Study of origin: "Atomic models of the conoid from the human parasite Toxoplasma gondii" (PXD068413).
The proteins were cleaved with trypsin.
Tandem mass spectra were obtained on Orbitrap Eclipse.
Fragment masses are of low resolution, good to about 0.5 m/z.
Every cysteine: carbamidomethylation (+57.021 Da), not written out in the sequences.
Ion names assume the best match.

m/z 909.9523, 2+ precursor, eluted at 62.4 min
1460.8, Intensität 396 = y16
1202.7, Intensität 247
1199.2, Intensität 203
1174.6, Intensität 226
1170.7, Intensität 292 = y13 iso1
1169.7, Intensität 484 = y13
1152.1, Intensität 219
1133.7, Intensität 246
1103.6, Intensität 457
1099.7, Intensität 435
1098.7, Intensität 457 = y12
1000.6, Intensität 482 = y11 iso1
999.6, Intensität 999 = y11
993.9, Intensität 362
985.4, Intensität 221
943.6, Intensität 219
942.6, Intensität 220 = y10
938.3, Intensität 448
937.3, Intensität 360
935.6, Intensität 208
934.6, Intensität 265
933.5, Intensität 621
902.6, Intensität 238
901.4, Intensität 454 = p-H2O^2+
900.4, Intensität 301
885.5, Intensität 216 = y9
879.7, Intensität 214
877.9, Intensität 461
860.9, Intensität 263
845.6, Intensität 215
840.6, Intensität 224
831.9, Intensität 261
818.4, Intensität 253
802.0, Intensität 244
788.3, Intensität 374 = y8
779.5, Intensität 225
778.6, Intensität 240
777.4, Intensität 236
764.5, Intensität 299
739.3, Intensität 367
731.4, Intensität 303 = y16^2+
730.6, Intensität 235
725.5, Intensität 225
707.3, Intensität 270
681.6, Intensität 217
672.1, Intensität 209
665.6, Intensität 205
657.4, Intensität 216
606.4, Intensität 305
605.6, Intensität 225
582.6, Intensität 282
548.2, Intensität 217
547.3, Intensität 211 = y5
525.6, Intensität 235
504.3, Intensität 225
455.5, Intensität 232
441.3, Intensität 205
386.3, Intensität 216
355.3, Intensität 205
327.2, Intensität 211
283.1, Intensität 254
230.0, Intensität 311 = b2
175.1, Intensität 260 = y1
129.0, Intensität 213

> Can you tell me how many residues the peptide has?
19 residues long.

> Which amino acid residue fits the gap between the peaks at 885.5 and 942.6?
A gap of 57.1 fits glycine (G), residue mass 57.0.

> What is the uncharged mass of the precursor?
That works out to 1817.890 Da: (m/z − 1.00728) × 2.

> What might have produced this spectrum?
  TQESGFAVGGPAAVGLSDR | 99%

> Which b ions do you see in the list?
b2.